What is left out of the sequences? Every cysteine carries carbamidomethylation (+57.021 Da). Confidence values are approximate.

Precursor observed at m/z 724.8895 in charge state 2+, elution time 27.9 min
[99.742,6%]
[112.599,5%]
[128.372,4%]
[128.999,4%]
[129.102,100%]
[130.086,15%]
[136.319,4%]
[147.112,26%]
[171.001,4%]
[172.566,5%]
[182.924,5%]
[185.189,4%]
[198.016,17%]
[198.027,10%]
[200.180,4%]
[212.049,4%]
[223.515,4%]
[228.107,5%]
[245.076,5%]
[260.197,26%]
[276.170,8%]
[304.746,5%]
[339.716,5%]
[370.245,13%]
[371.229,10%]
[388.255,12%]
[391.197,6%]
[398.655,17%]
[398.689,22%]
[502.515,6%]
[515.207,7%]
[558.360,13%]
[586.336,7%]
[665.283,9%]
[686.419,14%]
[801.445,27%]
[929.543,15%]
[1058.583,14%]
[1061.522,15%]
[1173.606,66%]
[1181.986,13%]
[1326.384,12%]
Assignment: KFDEKDQAVQLK - secure, 99%
Modifications: none
Matched intensity: 67%
Bonds covered: 9 of 11
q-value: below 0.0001
Protein match: Sm 20.8 (Sm 20.8, P91804)
Residues: 116-127
Organism: Schistosoma mansoni
Identified fragments:
mz,ion
129.102,y1-H2O
1173.606,y10
801.445,y7
147.112,y1
260.197,y2
929.543,y8
1061.522,b9
130.086,y1-NH3
686.419,y6
1058.583,y9
370.245,y3-H2O
558.360,y5
388.255,y3
371.229,y3-NH3
276.170,b2
391.197,b3
245.076,int(DE)

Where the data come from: Organism of origin: Schistosoma mansoni. Recorded for this sample: material: esophageal fragment of adult worm; time: adult, 45 days after mouse infection. Digestion enzyme: trypsin. These spectra were measured on Q Exactive HF.